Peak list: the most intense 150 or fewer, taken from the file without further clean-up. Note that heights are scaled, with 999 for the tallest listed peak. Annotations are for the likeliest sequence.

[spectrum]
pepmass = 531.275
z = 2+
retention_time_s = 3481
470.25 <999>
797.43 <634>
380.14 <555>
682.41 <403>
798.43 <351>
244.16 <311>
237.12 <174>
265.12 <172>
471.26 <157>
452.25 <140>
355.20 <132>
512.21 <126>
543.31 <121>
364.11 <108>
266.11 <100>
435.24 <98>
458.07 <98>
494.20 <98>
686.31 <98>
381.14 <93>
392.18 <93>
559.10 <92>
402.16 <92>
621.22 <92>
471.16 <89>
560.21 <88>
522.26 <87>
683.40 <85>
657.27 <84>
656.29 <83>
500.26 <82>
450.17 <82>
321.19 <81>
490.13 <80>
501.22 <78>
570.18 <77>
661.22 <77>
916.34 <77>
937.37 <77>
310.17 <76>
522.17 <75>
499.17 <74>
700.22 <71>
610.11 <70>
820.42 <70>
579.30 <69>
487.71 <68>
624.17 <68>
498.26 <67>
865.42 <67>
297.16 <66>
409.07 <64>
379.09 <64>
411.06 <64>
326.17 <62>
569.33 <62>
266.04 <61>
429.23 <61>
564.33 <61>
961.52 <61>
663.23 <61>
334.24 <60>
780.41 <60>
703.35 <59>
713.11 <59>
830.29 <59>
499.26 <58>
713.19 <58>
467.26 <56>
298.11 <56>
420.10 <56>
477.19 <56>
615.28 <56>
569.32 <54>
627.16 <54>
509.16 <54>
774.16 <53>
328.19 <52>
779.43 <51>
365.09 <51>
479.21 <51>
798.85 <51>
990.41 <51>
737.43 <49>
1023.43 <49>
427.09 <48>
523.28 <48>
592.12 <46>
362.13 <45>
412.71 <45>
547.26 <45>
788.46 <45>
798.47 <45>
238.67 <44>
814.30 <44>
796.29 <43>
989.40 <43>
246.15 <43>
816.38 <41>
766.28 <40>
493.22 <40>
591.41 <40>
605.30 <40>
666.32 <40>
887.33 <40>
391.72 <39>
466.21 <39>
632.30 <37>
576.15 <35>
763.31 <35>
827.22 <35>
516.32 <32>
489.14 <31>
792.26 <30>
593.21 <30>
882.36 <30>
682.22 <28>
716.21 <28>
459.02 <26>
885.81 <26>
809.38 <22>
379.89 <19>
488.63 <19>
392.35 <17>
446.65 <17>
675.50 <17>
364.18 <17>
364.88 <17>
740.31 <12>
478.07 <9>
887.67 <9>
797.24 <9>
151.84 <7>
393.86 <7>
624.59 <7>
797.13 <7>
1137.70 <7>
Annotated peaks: {"237.12": "a2+", "244.16": "y2+", "265.12": "b2+", "326.17": "internal VPE", "355.20": "y3-H2O+", "362.13": "b3-H2O+", "380.14": "b3+", "381.14": "b3+ isotope", "452.25": "y4-H2O+", "470.25": "y4+", "471.26": "y4+ isotope", "493.22": "b4+", "522.26": "precursor-H2O++", "569.32": "y5+", "682.41": "y6+", "779.43": "y7-H2O+", "780.41": "y7-NH3+", "797.43": "y7+"}
Ranking:
1) TYDLVPEPK 98%
Mods: none
Molecular formula: C49H76N10O16
Explained intensity: 38%
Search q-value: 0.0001
Precursor neutral mass: 1060.535 Da
Residues the ladder does not order: T1-Y2, P6-E7, P8-K9

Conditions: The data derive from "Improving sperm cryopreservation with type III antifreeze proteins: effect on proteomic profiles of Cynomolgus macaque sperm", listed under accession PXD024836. Sample details: organism: Macaca fascicularis; material: sperm. For digestion, trypsin was used. Instrument = timsTOF Pro.